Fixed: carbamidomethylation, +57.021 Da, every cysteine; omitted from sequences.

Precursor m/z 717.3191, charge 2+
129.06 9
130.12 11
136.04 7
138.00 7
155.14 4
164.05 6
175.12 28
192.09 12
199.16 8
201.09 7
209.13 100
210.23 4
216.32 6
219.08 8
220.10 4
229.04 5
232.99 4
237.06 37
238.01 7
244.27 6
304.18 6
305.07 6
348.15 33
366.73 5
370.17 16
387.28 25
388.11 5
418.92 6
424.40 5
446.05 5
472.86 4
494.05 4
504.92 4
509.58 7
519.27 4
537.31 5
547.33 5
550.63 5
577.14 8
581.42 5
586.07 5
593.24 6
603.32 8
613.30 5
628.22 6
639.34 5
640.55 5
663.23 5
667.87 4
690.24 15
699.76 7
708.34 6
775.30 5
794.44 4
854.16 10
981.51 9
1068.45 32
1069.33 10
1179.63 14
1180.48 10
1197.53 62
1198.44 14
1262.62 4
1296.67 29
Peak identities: 136.04 is immonium Y; 175.12 is y1; 209.13 is a2; 219.08 is b2-18; 237.06 is b2; 348.15 is b3-18; 370.17 is y3-17; 387.28 is y3; 388.11 is y3 13C; 581.42 is b5; 603.32 is y5; 690.24 is y6; 708.34 is parent-18^2+; 981.51 is y8; 1068.45 is y9; 1069.33 is y9 13C; 1179.63 is y10-18; 1180.48 is y10-18 13C; 1197.53 is y10; 1198.44 is y10 13C; 1296.67 is y11
Peptide call: HVESQYSSEPDR [near certain]
Chemical formula: C59H88N18O24
Theoretical neutral mass: 1432.6219 Da
Precursor error: +1.2 ppm
Backbone bonds with an ion: 9 of 11
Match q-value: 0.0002
Organism: Rattus norvegicus

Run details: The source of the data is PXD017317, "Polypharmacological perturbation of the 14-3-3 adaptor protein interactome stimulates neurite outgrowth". Sample source (organism): Rattus norvegicus. Digest: trypsin. Data acquired on Orbitrap Fusion. Fragments were measured at unit resolution, so match them within 0.5 m/z.